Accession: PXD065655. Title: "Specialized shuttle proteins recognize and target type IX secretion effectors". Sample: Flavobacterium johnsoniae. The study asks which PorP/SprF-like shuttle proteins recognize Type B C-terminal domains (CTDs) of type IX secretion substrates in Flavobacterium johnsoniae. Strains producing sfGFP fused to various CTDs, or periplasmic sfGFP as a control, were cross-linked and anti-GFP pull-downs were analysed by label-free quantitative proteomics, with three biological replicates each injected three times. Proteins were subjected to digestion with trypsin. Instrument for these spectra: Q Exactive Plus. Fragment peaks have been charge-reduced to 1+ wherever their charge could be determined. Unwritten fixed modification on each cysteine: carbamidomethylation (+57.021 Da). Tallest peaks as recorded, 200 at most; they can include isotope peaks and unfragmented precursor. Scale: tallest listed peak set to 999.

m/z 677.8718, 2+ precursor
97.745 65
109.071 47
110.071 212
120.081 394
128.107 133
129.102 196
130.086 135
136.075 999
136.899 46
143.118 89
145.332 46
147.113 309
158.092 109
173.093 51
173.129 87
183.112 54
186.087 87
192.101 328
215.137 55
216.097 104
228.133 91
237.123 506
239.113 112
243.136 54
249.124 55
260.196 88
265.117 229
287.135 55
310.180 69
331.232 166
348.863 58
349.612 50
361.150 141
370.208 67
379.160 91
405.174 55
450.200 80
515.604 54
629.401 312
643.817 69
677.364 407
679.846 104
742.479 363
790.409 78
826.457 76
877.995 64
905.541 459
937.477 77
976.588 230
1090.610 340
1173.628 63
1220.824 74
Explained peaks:
- y1 +K, 147.113
- y2 +L, 260.196
- y3 +A, 331.232
- y6 +NLA, 629.401
- y7 +L, 742.479
- y8 +Y, 905.541
- y9 +A, 976.588
- y10 +N, 1090.610
- b2 +YT, 265.117
- b3 +N, 379.160
- b4 +A, 450.200
- y1-H2O, 129.102
- y1-NH3, 130.086
- b3-H2O, 361.150
- a2, 237.123
- int(NA-CO), 158.092
- int(NA), 186.087
- int(TN), 216.097
- int(LN), 228.133
- int(TNA), 287.135
- int(NLAA), 370.208
- immonium Y, 136.075
Top candidate: YTNAYLNLAALK, probability 0.99
Chemical formula: C63H99N15O18
Calculated monoisotopic mass: 1353.7293 Da
Cleavages seen: 8 of 11